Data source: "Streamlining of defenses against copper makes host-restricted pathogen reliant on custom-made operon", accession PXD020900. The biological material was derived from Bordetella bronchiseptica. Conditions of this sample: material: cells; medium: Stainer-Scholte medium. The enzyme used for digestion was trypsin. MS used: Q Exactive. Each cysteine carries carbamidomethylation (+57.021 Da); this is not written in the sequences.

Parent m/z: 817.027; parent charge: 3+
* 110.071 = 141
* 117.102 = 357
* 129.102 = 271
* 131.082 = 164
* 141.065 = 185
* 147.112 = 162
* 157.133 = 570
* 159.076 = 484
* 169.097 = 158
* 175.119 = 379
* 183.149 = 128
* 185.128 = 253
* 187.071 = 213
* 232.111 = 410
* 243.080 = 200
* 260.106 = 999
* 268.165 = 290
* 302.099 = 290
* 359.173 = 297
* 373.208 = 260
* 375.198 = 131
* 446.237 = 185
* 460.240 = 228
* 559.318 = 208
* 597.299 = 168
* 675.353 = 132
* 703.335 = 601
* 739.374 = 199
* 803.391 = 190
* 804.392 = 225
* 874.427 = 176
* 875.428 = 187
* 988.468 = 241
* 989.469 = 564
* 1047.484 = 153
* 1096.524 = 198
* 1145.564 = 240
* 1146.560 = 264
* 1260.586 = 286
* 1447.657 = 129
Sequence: VCVMASSEGGM(+15.99)DIEEVAAHSPEK
P(correct): 50%
Not ruled out: VCVM(+15.99)ASSEGGMDIEEVAAHSPEK, probability 40%
Taxon: Bordetella bronchiseptica
Peak labels for the leading candidate: 147.11 [y1 +K], 373.21 [y3 +PE], 460.24 [y4 +S], 597.30 [y5 +H], 739.37 [y7 +AA], 1096.52 [y10 +EEV], 260.11 [b2 +VC], 359.17 [b3 +V], 129.10 [y1-H2O], 232.11 [a2], 110.07 [imm H]